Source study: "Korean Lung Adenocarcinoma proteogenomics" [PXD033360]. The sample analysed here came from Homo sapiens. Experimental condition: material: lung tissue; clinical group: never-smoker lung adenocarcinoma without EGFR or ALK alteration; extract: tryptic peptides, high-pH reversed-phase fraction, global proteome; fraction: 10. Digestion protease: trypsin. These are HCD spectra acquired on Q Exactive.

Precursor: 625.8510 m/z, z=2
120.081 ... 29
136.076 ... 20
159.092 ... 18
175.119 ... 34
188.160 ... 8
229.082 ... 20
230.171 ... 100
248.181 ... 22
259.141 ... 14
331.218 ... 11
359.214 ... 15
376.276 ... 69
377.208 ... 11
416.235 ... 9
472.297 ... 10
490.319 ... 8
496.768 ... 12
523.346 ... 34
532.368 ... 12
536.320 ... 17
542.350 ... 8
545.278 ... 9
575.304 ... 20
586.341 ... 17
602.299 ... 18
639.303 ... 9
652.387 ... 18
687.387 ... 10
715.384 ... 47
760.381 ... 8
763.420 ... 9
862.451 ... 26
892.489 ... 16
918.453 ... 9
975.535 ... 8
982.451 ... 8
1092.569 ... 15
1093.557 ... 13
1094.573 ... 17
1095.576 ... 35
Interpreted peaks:
175.119	y1+ +R
536.320	y4+ +FLT
892.489	y7+ +LNE
359.214	b1+ +[TMT6plex]-E
472.297	b2+ +L
586.341	b3+ +N
715.384	b4+ +E
862.451	b5+ +F
975.535	b6+ +L
259.141	y2-NH3+
331.218	a1+
687.387	a4+
120.081	F immonium
230.171	tag ion
Shortlist:
* [TMT6plex]-ELNEFLTR (99%)
Modifications: a TMT 6/10/11-plex tag on the N-terminus
Chemical formula: C53[13C]4H92N13[15N]O17
Monoisotopic mass: 1249.6869 Da
Error: +0.4 ppm
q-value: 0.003
Source protein: Small ribosomal subunit protein uS3 (RPS3, P23396)
Residues: 20-27
Species: Homo sapiens
Precursor neutral mass: 1249.687 Da
Order taken from the database: none